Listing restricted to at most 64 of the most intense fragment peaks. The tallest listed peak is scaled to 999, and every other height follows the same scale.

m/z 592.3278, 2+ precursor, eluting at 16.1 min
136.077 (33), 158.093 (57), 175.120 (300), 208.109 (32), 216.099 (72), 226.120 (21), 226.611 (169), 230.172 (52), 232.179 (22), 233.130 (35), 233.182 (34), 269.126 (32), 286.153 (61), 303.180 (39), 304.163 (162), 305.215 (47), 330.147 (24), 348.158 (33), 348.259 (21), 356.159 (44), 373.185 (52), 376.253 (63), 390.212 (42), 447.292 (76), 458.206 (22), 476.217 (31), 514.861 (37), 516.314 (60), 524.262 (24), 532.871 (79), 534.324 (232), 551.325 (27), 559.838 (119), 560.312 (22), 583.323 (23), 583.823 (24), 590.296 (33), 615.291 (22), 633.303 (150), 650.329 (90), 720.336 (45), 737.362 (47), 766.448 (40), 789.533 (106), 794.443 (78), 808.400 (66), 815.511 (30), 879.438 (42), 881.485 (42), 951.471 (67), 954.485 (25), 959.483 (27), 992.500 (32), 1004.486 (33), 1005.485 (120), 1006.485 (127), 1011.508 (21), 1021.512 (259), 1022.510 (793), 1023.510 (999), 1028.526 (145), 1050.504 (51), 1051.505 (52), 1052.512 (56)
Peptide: [+304.2071]-AASPYSQR, likely, 80%; or none of these, unlikely, 20%
Measured neutral mass: 1182.641 Da
Labelled peaks:
175.120	y1
303.180	y2
390.212	y3
650.329	y5
737.362	y6
808.400	y7
376.253	b1
447.292	b2
534.324	b3
794.443	b5
158.093	y1-NH3
286.153	y2-NH3
373.185	y3-NH3
633.303	y5-NH3
720.336	y6-NH3
516.314	b3-H2O
992.500	b7-NH3
348.259	a1
766.448	a5
583.323	prec-H2O^2+
330.147	SPY-H2O internal
348.158	SPY internal
476.217	PYSQ internal
136.077	immonium Y
305.215	cleaved tag
583.823	prec-H2O^2+ isotope

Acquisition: Sample: Mus musculus. Cleavage enzyme: trypsin. Precursors were fragmented using HCD; instrument: Orbitrap Exploris 480.